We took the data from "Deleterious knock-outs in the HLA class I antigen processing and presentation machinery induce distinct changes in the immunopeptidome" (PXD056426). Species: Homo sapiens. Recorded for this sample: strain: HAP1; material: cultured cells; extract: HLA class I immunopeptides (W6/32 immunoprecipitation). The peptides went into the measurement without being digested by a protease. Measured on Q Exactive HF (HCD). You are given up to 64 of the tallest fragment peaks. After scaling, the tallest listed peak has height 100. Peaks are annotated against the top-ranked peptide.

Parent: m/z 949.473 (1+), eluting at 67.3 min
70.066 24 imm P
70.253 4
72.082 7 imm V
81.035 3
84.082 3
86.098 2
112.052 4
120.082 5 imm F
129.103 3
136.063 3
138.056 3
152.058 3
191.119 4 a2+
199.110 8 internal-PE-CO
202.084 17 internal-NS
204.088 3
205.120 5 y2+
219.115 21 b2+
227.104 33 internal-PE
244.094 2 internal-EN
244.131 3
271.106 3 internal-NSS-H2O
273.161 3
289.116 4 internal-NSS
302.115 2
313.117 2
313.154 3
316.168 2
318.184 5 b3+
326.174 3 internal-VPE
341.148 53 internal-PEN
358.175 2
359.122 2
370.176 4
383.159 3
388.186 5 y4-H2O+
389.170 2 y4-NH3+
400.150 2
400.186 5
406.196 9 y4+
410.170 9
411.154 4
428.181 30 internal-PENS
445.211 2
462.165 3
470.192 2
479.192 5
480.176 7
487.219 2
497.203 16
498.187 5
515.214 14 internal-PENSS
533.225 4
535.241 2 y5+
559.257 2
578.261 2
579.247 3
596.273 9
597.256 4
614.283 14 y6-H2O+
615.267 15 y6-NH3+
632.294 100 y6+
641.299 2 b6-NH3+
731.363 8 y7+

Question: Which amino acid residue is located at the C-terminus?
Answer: It is valine (V).

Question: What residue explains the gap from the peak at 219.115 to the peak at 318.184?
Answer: The step is 99.069; valine (V) has residue mass 99.068 and matches it.

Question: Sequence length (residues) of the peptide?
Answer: The peptide has 9 residues.

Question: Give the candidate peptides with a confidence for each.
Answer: FAVPENSSV 0.99

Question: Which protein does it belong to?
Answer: Ubiquilin-1 (UBQLN1, Q9UMX0), residues 50 to 58; it is shared, with other genes numbering 1.

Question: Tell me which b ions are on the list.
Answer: b2 and b3.

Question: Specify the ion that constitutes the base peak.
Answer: For m/z 632.294, the assignment is y6+: the last 6 residues (PENSSV), charge 1+.

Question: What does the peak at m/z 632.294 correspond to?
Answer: Assignment for m/z 632.294: y6+, i.e. the last 6 residues (PENSSV), charge 1+.